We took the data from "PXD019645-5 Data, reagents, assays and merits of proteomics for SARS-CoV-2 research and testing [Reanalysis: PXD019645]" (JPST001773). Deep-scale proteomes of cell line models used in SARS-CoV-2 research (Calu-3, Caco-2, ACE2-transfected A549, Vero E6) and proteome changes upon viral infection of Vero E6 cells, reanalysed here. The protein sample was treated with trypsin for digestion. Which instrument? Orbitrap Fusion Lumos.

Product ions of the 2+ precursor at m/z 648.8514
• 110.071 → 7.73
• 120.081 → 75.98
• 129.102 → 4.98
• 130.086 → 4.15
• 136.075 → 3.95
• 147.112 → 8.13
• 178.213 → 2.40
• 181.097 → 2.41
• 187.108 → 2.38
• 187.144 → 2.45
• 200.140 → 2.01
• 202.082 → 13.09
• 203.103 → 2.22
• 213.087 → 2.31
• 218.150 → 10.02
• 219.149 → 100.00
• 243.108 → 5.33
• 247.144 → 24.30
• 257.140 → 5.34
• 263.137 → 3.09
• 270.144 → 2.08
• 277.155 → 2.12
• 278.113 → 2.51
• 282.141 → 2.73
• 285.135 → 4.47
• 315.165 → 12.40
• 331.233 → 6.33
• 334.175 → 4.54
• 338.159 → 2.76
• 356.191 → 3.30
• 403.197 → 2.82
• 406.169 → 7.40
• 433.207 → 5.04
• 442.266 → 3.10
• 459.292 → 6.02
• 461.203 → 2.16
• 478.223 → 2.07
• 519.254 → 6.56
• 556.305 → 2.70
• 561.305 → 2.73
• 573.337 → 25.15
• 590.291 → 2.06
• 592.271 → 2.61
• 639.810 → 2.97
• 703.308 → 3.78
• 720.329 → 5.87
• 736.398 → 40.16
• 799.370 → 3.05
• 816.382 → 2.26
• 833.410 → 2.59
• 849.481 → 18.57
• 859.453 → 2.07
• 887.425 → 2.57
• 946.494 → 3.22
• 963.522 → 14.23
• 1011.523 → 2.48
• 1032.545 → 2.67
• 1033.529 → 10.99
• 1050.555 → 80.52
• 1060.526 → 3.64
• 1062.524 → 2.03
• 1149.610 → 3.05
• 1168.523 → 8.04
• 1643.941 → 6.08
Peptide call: FVSNLYNQLAK, probability 0.99
Mods: none
Calculated monoisotopic mass: 1295.6874 Da
Error: +0.7 ppm
Matched intensity: 83%
Cleavages seen: 9 of 10
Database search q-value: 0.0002
Neutral mass: 1295.688 Da
Order not fixed by the main ion series: F1-V2
Fragment ions:
147.112: y_1+ +K
218.150: y_2+ +A
331.233: y_3+ +L
459.292: y_4+ +Q
573.337: y_5+ +N
736.398: y_6+ +Y
849.481: y_7+ +L
963.522: y_8+ +N
1050.555: y_9+ +S
247.144: b_2+ +FV
334.175: b_3+ +S
561.305: b_5+ +NL
129.102: y_1-H2O+
130.086: y_1-NH3+
200.140: y_2-H2O+
442.266: y_4-NH3+
556.305: y_5-NH3+
946.494: y_8-NH3+
1032.545: y_9-H2O+
1033.529: y_9-NH3+
1062.524: b_9-NH3+
219.149: a_2+
187.108: int VS
202.082: int SN
243.108: int NQ
277.155: int LY
278.113: int YN
315.165: int SNL
356.191: int NQL
406.169: int YNQ
519.254: int LYNQ
120.081: imm(F)
136.075: imm(Y)